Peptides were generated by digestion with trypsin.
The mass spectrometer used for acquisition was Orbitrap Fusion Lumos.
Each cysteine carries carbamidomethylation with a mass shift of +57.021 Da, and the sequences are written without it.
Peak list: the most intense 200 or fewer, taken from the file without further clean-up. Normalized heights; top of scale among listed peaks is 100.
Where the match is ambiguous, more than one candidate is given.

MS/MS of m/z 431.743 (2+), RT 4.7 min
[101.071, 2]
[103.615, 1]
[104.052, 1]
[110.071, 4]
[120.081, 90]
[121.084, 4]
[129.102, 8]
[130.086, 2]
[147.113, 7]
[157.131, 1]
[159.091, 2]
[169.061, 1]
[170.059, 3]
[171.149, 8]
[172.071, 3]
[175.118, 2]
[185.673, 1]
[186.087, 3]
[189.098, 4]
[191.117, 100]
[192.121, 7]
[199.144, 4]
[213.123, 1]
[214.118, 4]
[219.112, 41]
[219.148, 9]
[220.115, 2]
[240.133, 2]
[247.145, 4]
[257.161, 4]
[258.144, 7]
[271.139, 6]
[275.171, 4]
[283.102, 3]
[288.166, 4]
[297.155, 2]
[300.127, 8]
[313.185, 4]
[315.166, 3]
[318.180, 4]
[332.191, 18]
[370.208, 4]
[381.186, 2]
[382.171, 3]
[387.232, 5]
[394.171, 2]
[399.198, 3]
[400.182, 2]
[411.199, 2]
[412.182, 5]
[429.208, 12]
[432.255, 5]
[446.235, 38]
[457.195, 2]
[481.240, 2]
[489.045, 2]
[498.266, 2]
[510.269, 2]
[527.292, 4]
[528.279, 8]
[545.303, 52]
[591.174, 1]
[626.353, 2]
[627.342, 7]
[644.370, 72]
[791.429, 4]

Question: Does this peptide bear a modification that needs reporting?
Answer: None to report.

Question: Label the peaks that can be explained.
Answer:
m/z 147.113: y1
m/z 275.171: y2
m/z 332.191: y3
m/z 446.235: y4
m/z 545.303: y5
m/z 644.370: y6
m/z 219.112: b2
m/z 318.180: b3
m/z 129.102: y1-18
m/z 130.086: y1-17
m/z 257.161: y2-18
m/z 258.144: y2-17
m/z 315.166: y3-17
m/z 429.208: y4-17
m/z 528.279: y5-17
m/z 627.342: y6-17
m/z 191.117: a2
m/z 171.149: internal-VV-28
m/z 172.071: internal-NG
m/z 186.087: internal-GQ
m/z 199.144: internal-VV
m/z 214.118: internal-VN
m/z 219.148: internal-FV-28
m/z 247.145: internal-FV
m/z 271.139: internal-VNG
m/z 300.127: internal-NGQ
m/z 313.185: internal-VVN
m/z 370.208: internal-VVNG
m/z 399.198: internal-VNGQ
m/z 101.071: immonium Q
m/z 120.081: immonium F
m/z 121.084: immonium F M+1
m/z 192.121: a2 M+1
m/z 220.115: b2 M+1

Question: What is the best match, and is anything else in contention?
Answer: AFVVNGQK [very high]

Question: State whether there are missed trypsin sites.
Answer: None.

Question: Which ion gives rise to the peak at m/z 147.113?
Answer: The peak at m/z 147.113 is the ion y1, which here means the last residue (K), charge 1+.

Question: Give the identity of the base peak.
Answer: For m/z 191.117, the assignment is a2: the first 2 residues (AF), charge 1+, minus CO.

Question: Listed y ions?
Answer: y1, y2, y3, y4, y5 and y6.